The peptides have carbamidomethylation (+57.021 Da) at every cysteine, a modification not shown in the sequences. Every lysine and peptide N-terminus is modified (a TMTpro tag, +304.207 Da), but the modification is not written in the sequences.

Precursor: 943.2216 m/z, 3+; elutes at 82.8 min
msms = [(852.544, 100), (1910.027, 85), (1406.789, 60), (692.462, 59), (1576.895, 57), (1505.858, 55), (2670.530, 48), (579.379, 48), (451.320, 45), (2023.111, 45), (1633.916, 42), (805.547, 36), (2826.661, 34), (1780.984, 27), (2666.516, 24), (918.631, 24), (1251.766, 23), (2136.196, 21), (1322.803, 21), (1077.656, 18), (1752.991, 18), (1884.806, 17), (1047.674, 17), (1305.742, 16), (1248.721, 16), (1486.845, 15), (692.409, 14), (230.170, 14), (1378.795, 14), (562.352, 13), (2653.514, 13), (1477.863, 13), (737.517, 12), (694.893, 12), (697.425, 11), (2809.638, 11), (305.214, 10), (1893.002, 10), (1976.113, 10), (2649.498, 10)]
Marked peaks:
y1	451.320
y2	579.379
y3	692.462
y4	805.547
y5	918.631
y6	1047.674
y8	1251.766
y9	1322.803
y16	1976.113
b1	737.517
b2	852.544
b4	1077.656
b6	1248.721
b7	1305.742
b8	1406.789
b9	1505.858
b10	1576.895
b11	1633.916
b12	1780.984
b13	1910.027
b14	2023.111
b15	2136.196
y2-NH3	562.352
b8-H2O++	694.893
b13-NH3	1893.002
a8	1378.795
a9	1477.863
a12	1752.991
cleaved tag	305.214
Likeliest peptide: KDPQGNGTVAGFELLLQK
Probability: 99%
Close rivals: none found
Formula: C109[13C]21H214N26[15N]6O36; Theoretical neutral mass: 2826.6425 Da; Bonds covered: 15 of 17; Protein match: Growth arrest-specific protein 7 (Gas7, O55148); Observed mass: 2826.643 Da; Residues whose order the peaks leave open: P3-Q4, G5-N6

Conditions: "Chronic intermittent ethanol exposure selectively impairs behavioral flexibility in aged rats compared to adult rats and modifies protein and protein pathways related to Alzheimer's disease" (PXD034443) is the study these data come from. Species: Rattus norvegicus. Conditions of this sample: material: hippocampus; time: young adult (8 weeks old at start); tmt mix: ethanol gavage and water gavage rats; fraction: 14. enzyme=trypsin. Spectra were acquired on Q Exactive HF.